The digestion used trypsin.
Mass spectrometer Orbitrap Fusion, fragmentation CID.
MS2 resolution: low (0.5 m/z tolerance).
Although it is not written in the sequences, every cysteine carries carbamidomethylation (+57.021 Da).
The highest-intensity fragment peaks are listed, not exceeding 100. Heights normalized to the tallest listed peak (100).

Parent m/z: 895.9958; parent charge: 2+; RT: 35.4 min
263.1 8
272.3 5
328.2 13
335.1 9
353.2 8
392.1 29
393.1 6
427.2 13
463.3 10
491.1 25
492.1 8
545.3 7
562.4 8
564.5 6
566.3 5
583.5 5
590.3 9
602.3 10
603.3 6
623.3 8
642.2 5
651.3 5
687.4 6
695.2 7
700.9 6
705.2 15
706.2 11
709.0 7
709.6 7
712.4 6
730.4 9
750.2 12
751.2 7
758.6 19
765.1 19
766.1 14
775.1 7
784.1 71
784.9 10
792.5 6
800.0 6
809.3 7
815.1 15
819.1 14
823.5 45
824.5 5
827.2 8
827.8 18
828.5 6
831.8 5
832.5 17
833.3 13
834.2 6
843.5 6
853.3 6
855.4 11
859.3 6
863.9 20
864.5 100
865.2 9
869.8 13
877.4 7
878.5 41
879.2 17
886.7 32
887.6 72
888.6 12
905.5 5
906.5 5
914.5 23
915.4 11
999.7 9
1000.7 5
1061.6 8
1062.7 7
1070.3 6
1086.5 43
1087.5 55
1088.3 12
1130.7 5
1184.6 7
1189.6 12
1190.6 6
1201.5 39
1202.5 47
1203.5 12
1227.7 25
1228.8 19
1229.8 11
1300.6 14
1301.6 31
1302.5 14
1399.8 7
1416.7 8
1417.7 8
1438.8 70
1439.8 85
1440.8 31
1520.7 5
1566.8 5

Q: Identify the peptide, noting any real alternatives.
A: {"HSKPNPMLGVQGGIVEK": "firm, 99%"}

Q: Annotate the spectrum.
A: 335.1: b3-H2O, 353.2: b3, 545.3: y5, 564.5: b5, 602.3: y6, 712.4: y7-H2O, 730.4: y7, 758.6: b15^2+, 784.1: y15^2+, 792.5: b7, 886.7: y9, 905.5: b8, 999.7: y10, 1000.7: y10 isotope, 1061.6: b10, 1130.7: y11, 1189.6: b11, 1190.6: b11 isotope, 1227.7: y12, 1228.8: y12 isotope, 1399.8: b14-NH3, 1416.7: b14, 1417.7: b14 isotope, 1438.8: y14, 1566.8: y15